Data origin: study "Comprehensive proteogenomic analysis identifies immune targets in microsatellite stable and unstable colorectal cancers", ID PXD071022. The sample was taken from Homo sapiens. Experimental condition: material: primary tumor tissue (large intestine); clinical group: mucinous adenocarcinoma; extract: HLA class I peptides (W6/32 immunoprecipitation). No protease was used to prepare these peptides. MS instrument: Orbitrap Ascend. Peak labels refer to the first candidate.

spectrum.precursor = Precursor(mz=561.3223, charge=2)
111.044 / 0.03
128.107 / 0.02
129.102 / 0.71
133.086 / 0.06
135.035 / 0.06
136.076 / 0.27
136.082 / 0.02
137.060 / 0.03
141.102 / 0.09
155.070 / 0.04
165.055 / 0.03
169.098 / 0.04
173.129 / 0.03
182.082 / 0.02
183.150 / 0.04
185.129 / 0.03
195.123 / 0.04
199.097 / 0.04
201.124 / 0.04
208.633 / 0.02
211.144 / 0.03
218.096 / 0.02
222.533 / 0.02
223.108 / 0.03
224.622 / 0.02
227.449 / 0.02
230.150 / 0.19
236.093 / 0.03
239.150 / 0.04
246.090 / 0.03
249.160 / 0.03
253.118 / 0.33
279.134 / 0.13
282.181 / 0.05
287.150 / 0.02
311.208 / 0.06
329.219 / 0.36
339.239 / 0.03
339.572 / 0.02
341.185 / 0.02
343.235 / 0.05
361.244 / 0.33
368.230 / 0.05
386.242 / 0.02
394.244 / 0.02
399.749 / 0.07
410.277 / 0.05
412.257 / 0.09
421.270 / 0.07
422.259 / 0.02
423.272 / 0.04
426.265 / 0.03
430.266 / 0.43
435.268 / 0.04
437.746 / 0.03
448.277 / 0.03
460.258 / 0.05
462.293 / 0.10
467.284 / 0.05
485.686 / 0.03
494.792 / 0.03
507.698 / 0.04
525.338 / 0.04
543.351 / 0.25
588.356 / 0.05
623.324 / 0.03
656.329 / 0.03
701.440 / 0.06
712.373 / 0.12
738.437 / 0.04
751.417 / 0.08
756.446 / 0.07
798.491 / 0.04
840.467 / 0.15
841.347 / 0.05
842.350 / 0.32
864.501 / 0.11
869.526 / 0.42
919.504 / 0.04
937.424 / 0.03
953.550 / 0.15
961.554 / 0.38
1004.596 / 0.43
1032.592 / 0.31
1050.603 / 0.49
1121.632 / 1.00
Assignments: 136.076 Imm-Y, 141.102 a2, 169.098 b2, 249.160 b5++, 253.118 y2, 282.181 b3, 311.208 int(LKS-H2O), 329.219 int(LKS), 339.239 int(PLK), 410.277 b4, 426.265 b8-H2O++, 435.268 b8++, 460.258 int(SKMI), 712.373 y6, 738.437 b7-H2O, 756.446 b7, 840.467 y7, 869.526 b8, 953.550 y8, 1004.596 a9, 1032.592 b9, 1050.603 y9
ID: APLKSKMIYA [near certain]
Elemental formula: C52H88N12O13S
Calculated monoisotopic mass: 1120.6315 Da
Precursor error: -1.3 ppm
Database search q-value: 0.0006